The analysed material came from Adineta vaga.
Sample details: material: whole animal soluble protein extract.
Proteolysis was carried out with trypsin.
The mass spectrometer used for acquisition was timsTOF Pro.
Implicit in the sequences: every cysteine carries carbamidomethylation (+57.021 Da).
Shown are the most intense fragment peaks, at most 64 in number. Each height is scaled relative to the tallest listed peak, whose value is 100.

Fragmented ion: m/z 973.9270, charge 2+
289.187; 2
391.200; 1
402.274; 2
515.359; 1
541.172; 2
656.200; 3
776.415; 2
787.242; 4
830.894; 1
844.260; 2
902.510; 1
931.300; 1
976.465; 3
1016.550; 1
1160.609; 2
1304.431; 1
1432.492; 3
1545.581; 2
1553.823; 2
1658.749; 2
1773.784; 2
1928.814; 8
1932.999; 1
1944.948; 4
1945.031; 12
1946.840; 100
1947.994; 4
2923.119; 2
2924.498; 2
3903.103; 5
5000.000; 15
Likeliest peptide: [Acetyl]-DHDDDM[Oxidation]GSNMQQLIAAK
Est. probability: 90%
Molecular formula: C77H123N23O32S2 | Precursor error: +12.8 ppm | Matched intensity: 60% | Stretches of unproven order: D1-M6, M10-Q11, A15-K17
Marked peaks: y3 = 289.187 | y4 = 402.274 | y5 = 515.359 | y8 = 902.510 | y9 = 1016.550 | y11 = 1160.609 | b7 = 844.260 | b11 = 1304.431 | b12 = 1432.492 | b13 = 1545.581 | p = 1946.840